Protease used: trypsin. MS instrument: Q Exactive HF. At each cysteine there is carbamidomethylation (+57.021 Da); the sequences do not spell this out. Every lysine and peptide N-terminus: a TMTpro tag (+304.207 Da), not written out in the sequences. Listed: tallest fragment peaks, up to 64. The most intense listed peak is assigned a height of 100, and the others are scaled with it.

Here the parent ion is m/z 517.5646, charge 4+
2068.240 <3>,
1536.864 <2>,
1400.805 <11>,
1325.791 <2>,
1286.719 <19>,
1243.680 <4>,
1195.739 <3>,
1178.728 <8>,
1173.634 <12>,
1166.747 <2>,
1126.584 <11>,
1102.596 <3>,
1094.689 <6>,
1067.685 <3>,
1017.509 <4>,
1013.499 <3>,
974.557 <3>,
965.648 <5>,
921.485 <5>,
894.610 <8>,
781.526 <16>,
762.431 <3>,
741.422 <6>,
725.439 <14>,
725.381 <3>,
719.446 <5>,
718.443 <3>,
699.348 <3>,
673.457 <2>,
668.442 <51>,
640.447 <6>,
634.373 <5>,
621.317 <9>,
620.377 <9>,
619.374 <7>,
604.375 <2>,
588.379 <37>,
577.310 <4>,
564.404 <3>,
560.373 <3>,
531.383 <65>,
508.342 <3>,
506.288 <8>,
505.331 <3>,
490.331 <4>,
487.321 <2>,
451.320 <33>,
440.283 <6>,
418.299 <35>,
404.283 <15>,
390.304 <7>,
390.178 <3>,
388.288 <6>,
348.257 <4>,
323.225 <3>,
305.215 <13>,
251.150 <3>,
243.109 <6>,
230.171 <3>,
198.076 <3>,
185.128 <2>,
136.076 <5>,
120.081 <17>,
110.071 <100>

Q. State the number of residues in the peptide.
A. Number of residues: 12.

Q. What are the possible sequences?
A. ILHLLAETFHHK (prob. 0.99)

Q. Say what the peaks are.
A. H immonium 110.071; F immonium 120.081; int LA 185.128; int LH 251.150; cleaved tag 305.215; a1 390.304; b1 418.299; y1 451.320; b2 531.383; y2 588.379; a3 640.447; b3 668.442; y3 725.439; b4 781.526; b5 894.610; b6 965.648; b7 1094.689; y6 1102.596; y7 1173.634; b8 1195.739; y8 1286.719; y10 1536.864

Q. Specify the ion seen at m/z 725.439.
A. At m/z 725.439 the ion is y3, which denotes the last 3 residues (HHK), charge 1+.